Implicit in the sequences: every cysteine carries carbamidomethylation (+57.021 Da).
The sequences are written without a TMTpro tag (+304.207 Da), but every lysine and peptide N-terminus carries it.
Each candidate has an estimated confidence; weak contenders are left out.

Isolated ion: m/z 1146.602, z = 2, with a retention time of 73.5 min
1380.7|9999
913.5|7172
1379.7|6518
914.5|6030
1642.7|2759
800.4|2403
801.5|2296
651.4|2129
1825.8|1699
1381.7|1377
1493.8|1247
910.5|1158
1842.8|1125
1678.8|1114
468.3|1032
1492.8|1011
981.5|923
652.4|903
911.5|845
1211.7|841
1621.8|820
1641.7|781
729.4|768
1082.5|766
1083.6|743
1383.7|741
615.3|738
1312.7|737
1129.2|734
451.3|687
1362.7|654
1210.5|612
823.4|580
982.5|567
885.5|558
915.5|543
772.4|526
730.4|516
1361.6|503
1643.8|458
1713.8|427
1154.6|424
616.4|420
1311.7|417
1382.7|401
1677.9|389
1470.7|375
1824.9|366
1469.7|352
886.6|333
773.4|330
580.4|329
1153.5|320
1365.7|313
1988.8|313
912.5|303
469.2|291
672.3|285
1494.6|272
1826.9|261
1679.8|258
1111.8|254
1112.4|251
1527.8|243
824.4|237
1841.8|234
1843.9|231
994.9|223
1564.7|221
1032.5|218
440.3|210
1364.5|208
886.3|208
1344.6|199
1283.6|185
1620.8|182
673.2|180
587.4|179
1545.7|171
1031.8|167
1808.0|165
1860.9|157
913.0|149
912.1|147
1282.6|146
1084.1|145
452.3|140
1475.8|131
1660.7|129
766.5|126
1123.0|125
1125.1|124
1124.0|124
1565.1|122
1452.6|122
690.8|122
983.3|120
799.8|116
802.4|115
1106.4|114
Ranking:
1. YFGGALPEATASGDAEK: 0.99
Chemical formula: C90[13C]14H160N20[15N]4O33 | Backbone bonds with an ion: 14 of 16 | Order not fixed by the main ion series: P7-E8, G13-D14
Identified fragments:
451.3  y1+
580.4  y2+
651.4  y3+
823.4  y5+
910.5  y6+
981.5  y7+
1082.5  y8+
1153.5  y9+
1379.7  y11+
1492.8  y12+
1677.9  y15+
1824.9  y16+
468.3  b1+
615.3  b2+
672.3  b3+
729.4  b4+
800.4  b5+
913.5  b6+
1210.5  b9+
1311.7  b10+
1382.7  b11+
1469.7  b12+
1641.7  b14+
1841.8  b16+
1362.7  y11-NH3+
1365.7  b11-NH3+
440.3  a1+
587.4  a2+
772.4  a5+
885.5  a6+
452.3  y1+ 13C
469.2  b1+ 13C
652.4  y3+ 13C
824.4  y5+ 13C
911.5  y6+ 13C
1470.7  b12+ 13C

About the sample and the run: The material is from Streptomyces formicae. Sample details: material: whole-cell biomass; medium: SFM agar; time: 5 days growth. Enzyme: trypsin. The spectra come from Orbitrap Eclipse, and fragmentation was by CID. Fragment masses are of low resolution, good to about 0.5 m/z.